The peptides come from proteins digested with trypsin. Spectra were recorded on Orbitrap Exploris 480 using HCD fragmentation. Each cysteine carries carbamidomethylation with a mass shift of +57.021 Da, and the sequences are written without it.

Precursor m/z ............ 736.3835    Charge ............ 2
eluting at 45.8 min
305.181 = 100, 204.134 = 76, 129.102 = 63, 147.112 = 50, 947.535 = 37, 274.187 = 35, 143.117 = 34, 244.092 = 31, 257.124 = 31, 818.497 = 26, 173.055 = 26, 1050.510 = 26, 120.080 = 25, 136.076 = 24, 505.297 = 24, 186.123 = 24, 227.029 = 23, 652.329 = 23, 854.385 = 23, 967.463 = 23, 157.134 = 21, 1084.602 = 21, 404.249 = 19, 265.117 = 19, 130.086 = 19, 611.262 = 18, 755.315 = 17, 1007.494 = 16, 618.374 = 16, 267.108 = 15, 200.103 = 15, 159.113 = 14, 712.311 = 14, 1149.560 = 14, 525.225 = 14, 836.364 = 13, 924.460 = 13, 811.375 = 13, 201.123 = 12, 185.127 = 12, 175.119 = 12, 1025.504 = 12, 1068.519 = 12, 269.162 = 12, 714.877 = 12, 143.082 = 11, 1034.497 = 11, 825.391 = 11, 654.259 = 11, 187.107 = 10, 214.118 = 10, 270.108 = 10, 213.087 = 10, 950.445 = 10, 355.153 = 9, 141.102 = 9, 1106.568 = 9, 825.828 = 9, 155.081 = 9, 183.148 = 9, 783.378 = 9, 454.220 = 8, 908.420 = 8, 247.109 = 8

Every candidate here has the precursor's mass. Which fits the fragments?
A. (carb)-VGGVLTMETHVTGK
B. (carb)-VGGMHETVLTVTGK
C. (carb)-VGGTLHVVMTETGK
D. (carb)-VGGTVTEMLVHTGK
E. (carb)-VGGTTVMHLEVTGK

B, (carb)-VGGMHETVLTVTGK. Counting the matched b and y ions gives 8 for A, 18 for B, 6 for C, 6 for D and 8 for E.

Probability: 85%
Peak assignments: {"y3": 305.181, "y2": 204.134, "y1-H2O": 129.102, "y1": 147.112, "y9": 947.535, "b3": 257.124, "y8": 818.497, "b10-H2O": 1050.510, "y5": 505.297, "y2-H2O": 186.123, "b8": 854.385, "b9": 967.463, "y10": 1084.602, "y4": 404.249, "y1-NH3": 130.086, "b7": 755.315, "y6": 618.374, "internal HE": 267.108, "b2": 200.103, "b11-H2O": 1149.560, "b5": 525.225, "b8-H2O": 836.364, "internal TV": 201.123, "b10": 1068.519, "b1": 143.082, "b6": 654.259, "y2-NH3": 187.107}